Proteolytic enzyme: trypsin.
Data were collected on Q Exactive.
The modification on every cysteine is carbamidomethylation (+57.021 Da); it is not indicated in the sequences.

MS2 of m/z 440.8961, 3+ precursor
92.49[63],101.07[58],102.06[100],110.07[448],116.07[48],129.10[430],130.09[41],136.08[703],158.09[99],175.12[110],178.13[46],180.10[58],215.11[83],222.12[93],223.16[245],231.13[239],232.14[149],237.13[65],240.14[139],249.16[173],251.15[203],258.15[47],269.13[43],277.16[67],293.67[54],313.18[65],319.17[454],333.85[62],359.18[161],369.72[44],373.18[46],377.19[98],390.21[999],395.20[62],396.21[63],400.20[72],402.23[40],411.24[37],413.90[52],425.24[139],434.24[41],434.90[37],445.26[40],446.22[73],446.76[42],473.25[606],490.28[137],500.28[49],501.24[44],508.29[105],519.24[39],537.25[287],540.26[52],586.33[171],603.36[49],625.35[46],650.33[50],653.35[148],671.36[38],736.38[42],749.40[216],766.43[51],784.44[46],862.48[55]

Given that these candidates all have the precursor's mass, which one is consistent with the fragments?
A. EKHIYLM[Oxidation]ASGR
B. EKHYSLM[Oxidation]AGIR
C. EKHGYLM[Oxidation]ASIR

Selected: A, EKHIYLM[Oxidation]ASGR.

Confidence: very strong
Explained peaks: 390.21 y4 | 136.08 immonium Y | 473.25 y5-CH4SO | 319.17 y3 | 110.07 immonium H | 537.25 y5 | 223.16 internal-HI-CO | 749.40 y7-CH4SO | 251.15 internal-HI | 249.16 internal-IY-CO | 586.33 y6-CH4SO | 232.14 y2 | 653.35 b5-H2O | 240.14 b2-H2O | 490.28 b4-H2O | 175.12 y1 | 508.29 b4 | 102.06 a1 | 158.09 y1-NH3 | 377.19 b3-H2O | 215.11 y2-NH3 | 277.16 internal-IY | 237.13 y5-CH4SO 2+ | 395.20 b3 | 862.48 y8-CH4SO | 766.43 b6-H2O | 650.33 y6 | 258.15 b2 | 373.18 y4-NH3 | 784.44 b6 | 269.13 y5 2+ | 519.24 y5-H2O | 671.36 b5 | 434.90 parent-H2O 3+